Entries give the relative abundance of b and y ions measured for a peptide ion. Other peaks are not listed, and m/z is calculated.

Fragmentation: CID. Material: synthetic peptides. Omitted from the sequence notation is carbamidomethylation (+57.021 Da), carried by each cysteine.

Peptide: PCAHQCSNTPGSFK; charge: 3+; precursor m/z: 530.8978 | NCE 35
BEGIN PEAKS
219.621 6 "y4²⁺"
233.597 6 "b4²⁺"
258.091 15 "b2"
268.147 15 "y5²⁺"
294.181 15 "y2"
297.626 52 "b5²⁺"
329.128 12 "b3"
375.693 12 "y7²⁺"
377.642 58 "b6²⁺"
381.213 9 "y3"
421.158 30 "b7²⁺"
438.235 33 "y4"
466.187 100 "b4"
478.179 48 "b8²⁺"
499.224 18 "y9²⁺"
535.287 33 "y5"
563.253 48 "y10²⁺"
594.245 18 "b5"
605.740 6 "b11²⁺"
631.783 18 "y11²⁺"
636.335 42 "y6"
649.256 9 "b12²⁺"
667.301 70 "y12²⁺"
722.790 9 "b13²⁺"
747.317 94 "y13²⁺"
750.378 39 "y7"
754.276 6 "b6"
837.410 61 "y8"
841.308 3 "b7"
955.351 6 "b8"
997.441 27 "y9"
1056.399 9 "b9"
1125.499 6 "y10"
END PEAKS

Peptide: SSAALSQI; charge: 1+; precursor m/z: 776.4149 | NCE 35
BEGIN PEAKS
260.160 3 "y2"
317.146 8 "b4"
347.193 13 "y3"
430.230 56 "b5"
460.277 15 "y4"
517.262 33 "b6"
531.314 13 "y5"
602.351 11 "y6"
645.320 100 "b7"
END PEAKS

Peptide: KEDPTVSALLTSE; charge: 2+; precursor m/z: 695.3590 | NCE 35
BEGIN PEAKS
235.092 15 "y2"
336.140 19 "y3"
373.172 8 "b3"
449.224 20 "y4"
471.251 2 "b9²⁺"
527.793 7 "b10²⁺"
562.308 16 "y5"
571.272 7 "b5"
578.316 20 "b11²⁺"
621.832 12 "b12²⁺"
633.345 9 "y6"
670.341 100 "b6"
720.377 61 "y7"
757.373 13 "b7"
819.446 6 "y8"
828.410 21 "b8"
941.494 45 "b9"
1017.546 10 "y10"
1054.578 67 "b10"
1132.573 2 "y11"
1155.626 42 "b11"
1242.658 4 "b12"
END PEAKS